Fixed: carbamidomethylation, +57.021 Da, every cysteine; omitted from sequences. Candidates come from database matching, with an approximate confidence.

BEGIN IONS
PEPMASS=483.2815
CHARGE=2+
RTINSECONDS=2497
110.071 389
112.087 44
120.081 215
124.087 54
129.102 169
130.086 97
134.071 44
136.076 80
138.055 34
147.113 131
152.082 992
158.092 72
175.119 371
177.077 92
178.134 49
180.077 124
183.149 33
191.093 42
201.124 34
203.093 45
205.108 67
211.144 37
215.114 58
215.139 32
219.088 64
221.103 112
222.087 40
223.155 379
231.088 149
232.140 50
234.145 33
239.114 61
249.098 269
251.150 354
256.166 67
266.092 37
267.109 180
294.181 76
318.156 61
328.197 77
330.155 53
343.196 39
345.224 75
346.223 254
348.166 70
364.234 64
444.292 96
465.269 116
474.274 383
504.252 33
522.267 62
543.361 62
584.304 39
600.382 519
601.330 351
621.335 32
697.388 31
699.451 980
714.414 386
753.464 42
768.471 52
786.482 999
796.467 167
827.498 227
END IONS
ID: (+42.01)-HSVGVVIGR (prob. 0.99)
Molecular formula: C42H72N14O12 | Error: +3.1 ppm | Bonds covered: 8 of 8 | From protein: Far upstream element-binding protein 2 (KHSRP, Q92945) | Residues: 332-340 | Protein's organism: Homo sapiens | Stretches of unproven order: none
Fragment assignments: 175.119 = y1+; 232.140 = y2+; 345.224 = y3+; 444.292 = y4+; 543.361 = y5+; 600.382 = y6+; 699.451 = y7+; 786.482 = y8+; 180.077 = b1+; 267.109 = b2+; 522.267 = b5+; 621.335 = b6+; 158.092 = y1-NH3+; 215.114 = y2-NH3+; 328.197 = y3-NH3+; 768.471 = y8-H2O+; 249.098 = b2-H2O+; 348.166 = b3-H2O+; 504.252 = b5-H2O+; 152.082 = a1+; 239.114 = a2+; 474.274 = precursor-H2O++; 256.166 = internal-VGV; 343.196 = internal-SVGV; 110.071 = Imm-H; 112.087 = Imm-R-NH3

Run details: The sample originates from Homo sapiens. The sample: clinical group: histologically normal; time: adult; material: testis; extract: SDS-PAGE gel protein fractionation; method: gel fractionation, LTQ Orbitrap Elite; fraction: 09. Proteolysis was carried out with trypsin. Fragmentation: HCD.